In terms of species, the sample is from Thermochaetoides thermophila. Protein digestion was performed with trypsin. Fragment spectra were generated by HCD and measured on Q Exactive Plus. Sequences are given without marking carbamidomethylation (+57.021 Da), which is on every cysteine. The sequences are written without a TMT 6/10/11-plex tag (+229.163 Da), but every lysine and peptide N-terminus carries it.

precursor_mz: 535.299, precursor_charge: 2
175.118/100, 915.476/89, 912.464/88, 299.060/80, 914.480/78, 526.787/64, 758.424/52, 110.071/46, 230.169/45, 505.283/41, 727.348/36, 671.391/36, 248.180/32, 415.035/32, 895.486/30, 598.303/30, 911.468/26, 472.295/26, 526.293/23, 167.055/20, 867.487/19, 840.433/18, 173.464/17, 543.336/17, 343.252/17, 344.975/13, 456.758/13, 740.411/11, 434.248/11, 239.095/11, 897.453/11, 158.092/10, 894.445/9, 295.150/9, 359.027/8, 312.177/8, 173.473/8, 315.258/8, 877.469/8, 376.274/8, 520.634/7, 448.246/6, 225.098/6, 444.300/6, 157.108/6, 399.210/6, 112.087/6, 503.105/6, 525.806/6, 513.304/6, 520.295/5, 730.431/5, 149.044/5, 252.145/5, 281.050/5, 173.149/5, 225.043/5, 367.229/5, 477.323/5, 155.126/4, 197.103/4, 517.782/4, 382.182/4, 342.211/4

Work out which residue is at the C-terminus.
Arginine [R].

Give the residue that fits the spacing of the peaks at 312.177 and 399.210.
Spacing 87.033 -> serine (S), residue mass 87.032.

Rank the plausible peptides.
LEAQSHR
Assignment confidence: near certain

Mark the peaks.
110.07: imm H
112.09: imm R-NH3
157.11: y1-H2O
158.09: y1-NH3
175.12: y1
197.10: internal SH-CO
225.10: internal SH
230.17: intact tag
295.15: y2-NH3
312.18: y2
315.26: a1
343.25: b1
382.18: y3-NH3
399.21: y3
444.30: a2
448.25: b6^2+
472.30: b2
526.29: precursor-H2O^2+
526.79: precursor-NH3^2+
543.34: b3
598.30: y5
671.39: b4
727.35: y6
730.43: a5
740.41: b5-H2O
758.42: b5
867.49: a6
877.47: b6-H2O
895.49: b6